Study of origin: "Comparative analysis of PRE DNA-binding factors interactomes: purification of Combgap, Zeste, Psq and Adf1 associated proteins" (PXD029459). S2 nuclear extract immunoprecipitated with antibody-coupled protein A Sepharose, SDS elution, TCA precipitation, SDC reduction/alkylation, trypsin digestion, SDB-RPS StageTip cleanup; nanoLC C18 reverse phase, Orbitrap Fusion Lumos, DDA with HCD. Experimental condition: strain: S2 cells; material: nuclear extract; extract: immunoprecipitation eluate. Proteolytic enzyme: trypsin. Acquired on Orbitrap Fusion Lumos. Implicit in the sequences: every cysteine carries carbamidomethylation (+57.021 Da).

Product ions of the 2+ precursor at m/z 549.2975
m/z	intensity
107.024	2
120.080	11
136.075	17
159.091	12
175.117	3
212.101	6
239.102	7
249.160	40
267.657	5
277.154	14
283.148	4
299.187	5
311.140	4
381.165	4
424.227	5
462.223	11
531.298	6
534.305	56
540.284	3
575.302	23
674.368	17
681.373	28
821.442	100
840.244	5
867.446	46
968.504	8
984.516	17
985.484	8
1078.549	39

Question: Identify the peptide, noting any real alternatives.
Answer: LYFVLGEEK
Certainty: confident

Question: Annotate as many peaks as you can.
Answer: 462.223 (y4); 575.302 (y5); 674.368 (y6); 821.442 (y7); 984.516 (y8); 277.154 (b2); 424.227 (b3); 249.160 (a2); 540.284 (p-18^2+); 311.140 (int(YF)); 120.080 (Imm-F); 136.075 (Imm-Y)

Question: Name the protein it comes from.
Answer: CLIP-associating protein (chb, Q9NBD7), residues 1440 to 1448.

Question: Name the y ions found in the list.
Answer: y4, y5, y6, y7 and y8.

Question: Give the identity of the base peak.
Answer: m/z 821.442 represents y7, namely the last 7 residues (FVLGEEK), charge 1+.

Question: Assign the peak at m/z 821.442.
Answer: The signal at m/z 821.442 corresponds to y7, namely the last 7 residues (FVLGEEK), charge 1+.